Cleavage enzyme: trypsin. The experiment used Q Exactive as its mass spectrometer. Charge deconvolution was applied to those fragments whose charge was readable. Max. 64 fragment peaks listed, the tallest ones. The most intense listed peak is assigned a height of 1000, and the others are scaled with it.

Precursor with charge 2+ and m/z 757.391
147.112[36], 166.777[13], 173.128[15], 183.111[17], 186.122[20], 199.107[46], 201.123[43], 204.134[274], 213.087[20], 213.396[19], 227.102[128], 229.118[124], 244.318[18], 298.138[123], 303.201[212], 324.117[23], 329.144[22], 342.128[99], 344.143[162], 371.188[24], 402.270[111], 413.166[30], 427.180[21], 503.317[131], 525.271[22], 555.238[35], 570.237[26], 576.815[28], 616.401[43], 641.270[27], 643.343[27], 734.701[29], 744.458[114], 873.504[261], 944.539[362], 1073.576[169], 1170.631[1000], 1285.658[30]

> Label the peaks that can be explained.
147.112 y1 | 204.134 y2 | 303.201 y3 | 402.270 y4 | 503.317 y5 | 616.401 y6 | 744.458 y7 | 873.504 y8 | 944.539 y9 | 1073.576 y10 | 1170.631 y11 | 1285.658 y12 | 229.118 b2 | 344.143 b3 | 570.237 b5 | 641.270 b6 | 186.122 y2-H2O | 576.815 y11-H2O++ | 201.123 a2 | 199.107 int. PE-CO | 213.087 int. DP | 227.102 int. PE | 298.138 int. PEA | 324.117 int. DPE-H2O | 329.144 int. AEQ | 342.128 int. DPE | 371.188 int. EQL | 413.166 int. DPEA | 427.180 int. PEAE | 555.238 int. PEAEQ

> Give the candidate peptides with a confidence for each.
* LDDPEAEQLTVVGK (prob. 0.99)

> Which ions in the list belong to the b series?
b2, b3, b5 and b6.